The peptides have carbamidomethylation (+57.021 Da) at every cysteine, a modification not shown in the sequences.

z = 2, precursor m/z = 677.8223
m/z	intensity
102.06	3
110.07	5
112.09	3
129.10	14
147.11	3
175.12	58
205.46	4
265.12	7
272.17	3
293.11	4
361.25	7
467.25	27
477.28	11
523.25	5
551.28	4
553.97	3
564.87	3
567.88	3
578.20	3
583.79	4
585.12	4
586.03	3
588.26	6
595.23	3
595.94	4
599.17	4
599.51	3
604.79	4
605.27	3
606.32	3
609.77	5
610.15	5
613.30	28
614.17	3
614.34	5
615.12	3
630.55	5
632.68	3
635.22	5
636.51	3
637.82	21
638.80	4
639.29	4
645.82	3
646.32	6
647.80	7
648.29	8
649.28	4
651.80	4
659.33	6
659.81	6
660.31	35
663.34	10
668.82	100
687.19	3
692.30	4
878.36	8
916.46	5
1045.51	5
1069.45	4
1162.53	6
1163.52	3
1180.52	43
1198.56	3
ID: EYEGGRGESSKR, very high
Molecular formula: C54H87N19O22 | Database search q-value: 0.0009 | From protein: FACT complex subunit SSRP1 (SSRP1, Q08945) | Location: 613-624 | Protein's organism: Homo sapiens | Observed mass: 1353.630 Da | Order not shown by the fragments: G4-R6, S9-K11
What each peak is: 668.82 p-H2O++; 175.12 y1; 1180.52 b11; 613.30 y11++; 467.25 y9++; 477.28 y4; 663.34 y6; 878.36 b8; 265.12 a2; 646.32 y6-NH3; 1045.51 y10-NH3; 523.25 y10-NH3++; 916.46 y9-NH3; 692.30 b6; 293.11 b2; 102.06 a1; 606.32 y5; 112.09 R-NH3 immonium

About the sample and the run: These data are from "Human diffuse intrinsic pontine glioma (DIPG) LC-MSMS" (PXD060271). The sample was taken from Homo sapiens. Conditions of this sample: material: cells; extract: anti-Flag immunoprecipitation. The peptides come from proteins digested with trypsin. How were the spectra acquired? On Q Exactive HF, using HCD.